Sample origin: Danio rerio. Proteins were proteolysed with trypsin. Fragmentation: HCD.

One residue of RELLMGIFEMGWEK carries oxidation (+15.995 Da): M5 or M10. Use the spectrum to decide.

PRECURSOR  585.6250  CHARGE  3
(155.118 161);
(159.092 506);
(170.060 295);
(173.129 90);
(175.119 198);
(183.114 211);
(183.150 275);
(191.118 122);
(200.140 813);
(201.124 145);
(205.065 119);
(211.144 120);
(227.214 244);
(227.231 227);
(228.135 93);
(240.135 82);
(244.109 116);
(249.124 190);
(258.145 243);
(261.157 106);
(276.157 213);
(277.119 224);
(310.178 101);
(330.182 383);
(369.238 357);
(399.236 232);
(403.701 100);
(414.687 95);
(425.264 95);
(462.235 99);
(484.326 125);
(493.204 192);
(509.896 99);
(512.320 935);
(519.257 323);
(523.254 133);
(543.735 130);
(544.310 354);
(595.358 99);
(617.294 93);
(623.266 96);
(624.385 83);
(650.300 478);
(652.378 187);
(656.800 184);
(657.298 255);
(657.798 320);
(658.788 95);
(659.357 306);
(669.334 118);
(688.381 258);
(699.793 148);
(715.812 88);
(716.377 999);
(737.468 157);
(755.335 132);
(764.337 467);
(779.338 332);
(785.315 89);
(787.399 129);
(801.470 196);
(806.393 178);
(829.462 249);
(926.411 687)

Modification site M5, peptide RELLM[Oxidation]GIFEMGWEK. The fragment evidence, y5 at 650.300, b6 at 716.377 and y7 at 926.411, agrees with M5 but not with M10.

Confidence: 99%
Peak labels: 159.09 is imm(W), 191.12 is b3-H2O²⁺, 205.07 is int M[Oxidation]G, 244.11 is int GW, 249.12 is int FE-CO, 258.15 is y2-H2O, 276.16 is y2, 277.12 is int FE, 330.18 is b5²⁺, 399.24 is b3, 462.24 is y3, 484.33 is a4, 512.32 is b4, 519.26 is y4, 595.36 is b5-CH4SO, 650.30 is y5, 652.38 is b6-CH4SO, 659.36 is b5, 688.38 is a6, 716.38 is b6, 779.34 is y6, 801.47 is a7, 829.46 is b7, 926.41 is y7